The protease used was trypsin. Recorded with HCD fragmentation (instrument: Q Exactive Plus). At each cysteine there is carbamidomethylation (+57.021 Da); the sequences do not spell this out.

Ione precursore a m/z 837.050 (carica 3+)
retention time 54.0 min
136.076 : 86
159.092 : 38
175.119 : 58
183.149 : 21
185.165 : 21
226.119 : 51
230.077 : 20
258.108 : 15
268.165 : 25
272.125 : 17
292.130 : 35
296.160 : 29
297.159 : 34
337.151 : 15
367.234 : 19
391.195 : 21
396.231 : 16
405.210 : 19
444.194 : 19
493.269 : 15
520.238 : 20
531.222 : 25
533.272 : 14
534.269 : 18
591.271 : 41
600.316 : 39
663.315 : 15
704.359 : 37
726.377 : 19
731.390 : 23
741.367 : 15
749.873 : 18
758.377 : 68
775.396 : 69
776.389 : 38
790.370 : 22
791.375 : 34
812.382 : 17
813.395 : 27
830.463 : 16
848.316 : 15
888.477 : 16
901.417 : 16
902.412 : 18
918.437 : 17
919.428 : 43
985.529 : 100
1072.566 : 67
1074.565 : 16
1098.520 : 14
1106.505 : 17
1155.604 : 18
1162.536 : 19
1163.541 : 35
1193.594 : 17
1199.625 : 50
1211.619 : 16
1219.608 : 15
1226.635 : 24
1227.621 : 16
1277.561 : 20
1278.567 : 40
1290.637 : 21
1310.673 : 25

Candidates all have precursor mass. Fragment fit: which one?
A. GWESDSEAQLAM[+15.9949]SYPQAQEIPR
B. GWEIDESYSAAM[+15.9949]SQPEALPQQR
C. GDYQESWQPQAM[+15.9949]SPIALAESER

Answer: C, GDYQESWQPQAM[+15.9949]SPIALAESER. The b and y ion matches total 1 for A, 1 for B and 13 for C.

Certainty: firm, 99%
Interpreted peaks: y1 175.12 | y3 391.20 | y4 520.24 | y5 591.27 | y6 704.36 | y7 775.40 | y8 888.48 | y9 985.53 | y9++ 493.27 | y10 1072.57 | y11 1219.61 | y12 1290.64 | y14++ 758.38 | y11-CH4SO 1155.60 | y12-CH4SO 1226.64 | y14-CH4SO++ 726.38 | y15-H2O++ 813.40 | b7-H2O 848.32 | internal-QP 226.12 | internal-QE 258.11 | internal-YQ 292.13 | internal-PQA 297.16 | internal-PQAM[+15.9949] 444.19 | internal-QESW 531.22 | Y immonium 136.08 | W immonium 159.09